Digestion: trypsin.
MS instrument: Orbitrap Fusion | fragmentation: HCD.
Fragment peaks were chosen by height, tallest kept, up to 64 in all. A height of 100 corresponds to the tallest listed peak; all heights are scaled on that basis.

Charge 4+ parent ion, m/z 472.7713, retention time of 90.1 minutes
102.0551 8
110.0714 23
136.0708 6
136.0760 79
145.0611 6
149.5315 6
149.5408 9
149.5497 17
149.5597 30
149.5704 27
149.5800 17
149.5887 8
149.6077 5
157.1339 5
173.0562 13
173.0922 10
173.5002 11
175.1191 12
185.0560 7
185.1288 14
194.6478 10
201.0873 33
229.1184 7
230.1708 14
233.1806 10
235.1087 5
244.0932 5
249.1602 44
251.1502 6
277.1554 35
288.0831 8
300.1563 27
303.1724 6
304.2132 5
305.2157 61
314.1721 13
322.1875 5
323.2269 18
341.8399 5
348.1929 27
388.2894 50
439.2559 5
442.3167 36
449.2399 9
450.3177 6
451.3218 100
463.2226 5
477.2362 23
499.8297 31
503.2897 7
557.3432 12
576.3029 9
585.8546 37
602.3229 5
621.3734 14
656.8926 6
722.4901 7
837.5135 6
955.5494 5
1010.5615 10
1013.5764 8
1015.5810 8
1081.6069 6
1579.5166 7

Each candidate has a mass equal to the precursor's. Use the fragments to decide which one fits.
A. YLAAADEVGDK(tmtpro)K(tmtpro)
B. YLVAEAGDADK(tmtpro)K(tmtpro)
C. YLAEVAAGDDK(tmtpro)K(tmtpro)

C (YLAEVAAGDDK(tmtpro)K(tmtpro)).

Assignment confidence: 0.99
Identified fragments:
- 451.3218: y1
- 442.3167: y2++
- 499.8297: y3++
- 557.3432: y4++
- 585.8546: y5++
- 621.3734: y6++
- 656.8926: y7++
- 277.1554: b2
- 348.1929: b3
- 477.2362: b4
- 576.3029: b5
- 249.1602: a2
- 449.2399: a4
- 145.0611: int(GD-CO)
- 157.1339: int(LA-CO)
- 173.0562: int(GD)
- 173.0922: int(AE-CO)
- 185.1288: int(LA)
- 201.0873: int(AE)
- 229.1184: int(EV)
- 244.0932: int(AGD)
- 288.0831: int(GDD)
- 300.1563: int(AEV)
- 314.1721: int(LAE)
- 102.0551: imm E
- 136.0760: imm Y
- 305.2157: whole tag